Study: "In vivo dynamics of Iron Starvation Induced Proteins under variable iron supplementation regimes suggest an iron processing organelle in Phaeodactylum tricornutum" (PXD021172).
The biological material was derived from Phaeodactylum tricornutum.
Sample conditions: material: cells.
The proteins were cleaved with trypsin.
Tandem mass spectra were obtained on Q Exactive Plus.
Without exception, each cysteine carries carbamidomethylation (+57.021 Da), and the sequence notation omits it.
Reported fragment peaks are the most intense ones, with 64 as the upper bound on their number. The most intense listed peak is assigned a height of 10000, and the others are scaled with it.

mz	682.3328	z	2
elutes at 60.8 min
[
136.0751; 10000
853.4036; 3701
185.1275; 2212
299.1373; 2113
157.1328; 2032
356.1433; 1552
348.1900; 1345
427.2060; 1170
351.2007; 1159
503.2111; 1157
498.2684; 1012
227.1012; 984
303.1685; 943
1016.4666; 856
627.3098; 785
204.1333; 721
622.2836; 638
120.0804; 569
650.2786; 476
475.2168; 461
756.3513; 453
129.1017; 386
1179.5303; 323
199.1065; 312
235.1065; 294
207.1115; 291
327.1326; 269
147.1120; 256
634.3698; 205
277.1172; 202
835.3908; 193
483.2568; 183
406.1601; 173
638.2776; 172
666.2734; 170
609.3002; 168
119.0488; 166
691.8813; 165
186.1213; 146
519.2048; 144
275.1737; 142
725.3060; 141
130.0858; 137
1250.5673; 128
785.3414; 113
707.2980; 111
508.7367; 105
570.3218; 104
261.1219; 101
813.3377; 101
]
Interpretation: LAYYPEEFFGK [very high]
Molecular formula: C68H90N12O18; Calculated mass: 1362.6496 Da; Precursor mass error: +1.1 ppm; Explained intensity: 91%; Backbone bonds with an ion: 10 of 10; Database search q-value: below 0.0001; Source protein: Phosphoribulokinase (Prk, B5Y5F0); Position in protein: 301-311; Observed mass: 1362.651 Da
Fragment annotation:
m/z 120.0804: imm(F)
m/z 129.1017: y1-18
m/z 130.0858: y1-17
m/z 136.0751: imm(Y)
m/z 147.1120: y1
m/z 157.1328: a2
m/z 185.1275: b2
m/z 186.1213: y2-18
m/z 199.1065: internal PE-28
m/z 204.1333: y2
m/z 207.1115: internal AY-28
m/z 227.1012: internal PE
m/z 235.1065: internal AY
m/z 261.1219: internal YP
m/z 277.1172: internal EF
m/z 299.1373: internal YY-28
m/z 327.1326: internal YY
m/z 348.1900: b3
m/z 351.2007: y3
m/z 356.1433: internal PEE
m/z 406.1601: internal EEF
m/z 427.2060: y7(2+)
m/z 498.2684: y4
m/z 503.2111: internal PEEF
m/z 508.7367: y8(2+)
m/z 519.2048: internal YPEE
m/z 609.3002: y5-18
m/z 627.3098: y5
m/z 650.2786: internal PEEFF
m/z 707.2980: internal PEEFFG
m/z 756.3513: y6
m/z 835.3908: y7-18
m/z 853.4036: y7
m/z 1016.4666: y8
m/z 1179.5303: y9
m/z 1250.5673: y10